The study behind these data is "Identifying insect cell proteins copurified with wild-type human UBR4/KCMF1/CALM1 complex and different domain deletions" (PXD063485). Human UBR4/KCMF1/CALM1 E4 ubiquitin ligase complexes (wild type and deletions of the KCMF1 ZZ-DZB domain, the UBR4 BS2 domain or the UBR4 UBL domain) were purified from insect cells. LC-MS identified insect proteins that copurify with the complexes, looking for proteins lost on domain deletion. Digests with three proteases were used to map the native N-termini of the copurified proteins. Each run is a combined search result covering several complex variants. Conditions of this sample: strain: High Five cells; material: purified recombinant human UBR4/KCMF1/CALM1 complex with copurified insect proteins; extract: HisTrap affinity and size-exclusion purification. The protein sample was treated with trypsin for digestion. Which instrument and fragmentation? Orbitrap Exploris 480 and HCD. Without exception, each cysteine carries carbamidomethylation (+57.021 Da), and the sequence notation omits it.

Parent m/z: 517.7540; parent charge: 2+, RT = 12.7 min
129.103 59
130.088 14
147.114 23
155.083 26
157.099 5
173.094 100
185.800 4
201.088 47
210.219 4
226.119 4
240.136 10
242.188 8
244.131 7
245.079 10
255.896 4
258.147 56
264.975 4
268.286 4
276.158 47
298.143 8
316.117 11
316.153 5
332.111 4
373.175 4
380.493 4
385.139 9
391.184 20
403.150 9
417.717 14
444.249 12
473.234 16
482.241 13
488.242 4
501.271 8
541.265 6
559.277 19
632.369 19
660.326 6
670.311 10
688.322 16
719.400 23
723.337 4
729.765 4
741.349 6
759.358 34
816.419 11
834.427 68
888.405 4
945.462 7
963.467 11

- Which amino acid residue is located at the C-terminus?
  K, lysine.

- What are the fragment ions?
  173.094: a2, 834.427: y7, 129.103: y1-H2O, 258.147: y2-H2O, 276.158: y2, 201.088: b2, 759.358: b7, 719.400: y6, 147.114: y1, 391.184: y3, 632.369: y5, 473.234: y8-H2O^2+, 130.088: y1-NH3, 417.717: y7^2+, 482.241: y8^2+, 444.249: int DSLK, 316.117: b3, 816.419: y7-H2O, 963.467: y8, 245.079: int ED, 403.150: b4, 385.139: b4-H2O, 242.188: int LK, 501.271: y4-H2O, 298.143: int DSL-H2O, 945.462: y8-H2O, 244.131: int KD, 741.349: b7-H2O, 316.153: int DSL, 373.175: y3-H2O, 888.405: b8, 332.111: int EDS

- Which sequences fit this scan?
  AEDSLKDEK - very strong, 99%

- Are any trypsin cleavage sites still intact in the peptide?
  1 missed, following K6.

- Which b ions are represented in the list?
  b2, b3, b4, b7 and b8.